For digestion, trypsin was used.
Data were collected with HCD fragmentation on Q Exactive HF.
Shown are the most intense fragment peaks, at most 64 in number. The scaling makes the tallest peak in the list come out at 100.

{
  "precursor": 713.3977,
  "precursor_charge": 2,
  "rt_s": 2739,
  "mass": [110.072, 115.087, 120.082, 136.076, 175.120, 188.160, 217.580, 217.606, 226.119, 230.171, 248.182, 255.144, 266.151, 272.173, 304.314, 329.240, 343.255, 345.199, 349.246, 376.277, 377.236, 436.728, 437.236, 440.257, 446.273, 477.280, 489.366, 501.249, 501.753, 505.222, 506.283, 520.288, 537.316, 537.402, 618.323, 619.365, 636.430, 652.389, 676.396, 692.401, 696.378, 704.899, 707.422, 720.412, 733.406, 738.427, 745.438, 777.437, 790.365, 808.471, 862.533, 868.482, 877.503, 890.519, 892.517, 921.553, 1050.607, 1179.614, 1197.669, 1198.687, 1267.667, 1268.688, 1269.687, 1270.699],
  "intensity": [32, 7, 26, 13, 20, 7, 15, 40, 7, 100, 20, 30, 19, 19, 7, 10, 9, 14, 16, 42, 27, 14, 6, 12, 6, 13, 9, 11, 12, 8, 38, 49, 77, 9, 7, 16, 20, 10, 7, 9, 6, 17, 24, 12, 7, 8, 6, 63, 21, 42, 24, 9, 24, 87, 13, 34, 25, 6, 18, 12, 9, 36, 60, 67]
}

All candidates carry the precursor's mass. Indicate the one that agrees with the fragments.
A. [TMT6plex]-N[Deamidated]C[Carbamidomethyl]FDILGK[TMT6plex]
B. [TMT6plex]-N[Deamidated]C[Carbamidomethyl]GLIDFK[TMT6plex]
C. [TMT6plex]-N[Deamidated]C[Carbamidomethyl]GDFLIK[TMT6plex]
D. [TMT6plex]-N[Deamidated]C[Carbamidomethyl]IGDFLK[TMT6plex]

Candidate D: [TMT6plex]-N[Deamidated]C[Carbamidomethyl]IGDFLK[TMT6plex]. Matched ions (b and y): 4 for A, 4 for B, 5 for C and 9 for D.

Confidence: 99%
Peaks accounted for:
230.171	tag ion
808.471	y5
376.277	y1
921.553	y6
120.082	imm F
790.365	b5
636.430	y3
345.199	b1
489.366	y2
505.222	b2
618.323	b3